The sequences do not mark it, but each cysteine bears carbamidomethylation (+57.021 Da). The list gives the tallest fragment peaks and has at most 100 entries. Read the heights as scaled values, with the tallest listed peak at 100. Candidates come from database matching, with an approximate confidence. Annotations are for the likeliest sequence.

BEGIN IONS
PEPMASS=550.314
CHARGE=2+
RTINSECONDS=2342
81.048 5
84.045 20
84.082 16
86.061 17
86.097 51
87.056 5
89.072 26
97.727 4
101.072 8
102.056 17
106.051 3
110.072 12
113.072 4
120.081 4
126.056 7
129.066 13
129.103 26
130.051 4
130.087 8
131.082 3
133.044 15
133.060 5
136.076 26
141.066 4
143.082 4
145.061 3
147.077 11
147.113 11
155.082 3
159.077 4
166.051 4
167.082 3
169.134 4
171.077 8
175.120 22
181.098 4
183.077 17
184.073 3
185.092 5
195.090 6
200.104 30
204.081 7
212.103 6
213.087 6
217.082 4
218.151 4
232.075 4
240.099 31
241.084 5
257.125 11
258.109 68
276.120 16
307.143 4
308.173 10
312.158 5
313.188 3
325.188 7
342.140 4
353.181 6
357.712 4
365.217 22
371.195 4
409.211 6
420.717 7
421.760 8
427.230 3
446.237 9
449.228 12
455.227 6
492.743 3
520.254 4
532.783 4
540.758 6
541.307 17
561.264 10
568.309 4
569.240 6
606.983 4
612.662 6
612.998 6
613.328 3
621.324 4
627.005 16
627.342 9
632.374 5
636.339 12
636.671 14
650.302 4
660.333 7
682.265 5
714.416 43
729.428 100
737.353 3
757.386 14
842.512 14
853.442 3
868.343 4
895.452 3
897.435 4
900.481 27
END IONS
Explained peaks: y1 +R at 175.12; y5 at 632.37; y6 +P at 729.43; y6 2+ at 365.22; y7 +I at 842.51; y7 2+ at 421.76; b2 +EQ at 258.11; b3 +I at 371.20; b2-H2O at 240.10; b2-NH3 at 241.08; b3-H2O at 353.18; a1 at 102.06; prec-H2O 2+ at 541.31; internal PSK at 313.19; imm E-H2O at 84.05; imm K-NH3 at 84.08; imm L/I at 86.10; imm Q at 101.07
First choice: EQIPSKLER [0.98]
Modified residues: none
Theoretical neutral mass: 1098.6033 Da
Matched intensity: 38%
Backbone bonds with an ion: 4 of 8
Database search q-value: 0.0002
Source protein: Uncharacterized protein (NEMVEDRAFT_v1g232380, A7RX37)
Residues: 30-38
Protein's organism: Nematostella vectensis
Observed mass: 1098.613 Da

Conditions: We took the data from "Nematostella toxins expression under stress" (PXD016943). The sample derives from Nematostella vectensis. Recorded for this sample: material: whole polyps (3 females pooled); strain: North Carolina population; treatment: control (20 °C, normal conditions). Proteolysis was carried out with trypsin. The mass spectrometer used was Q Exactive, with HCD as the fragmentation method.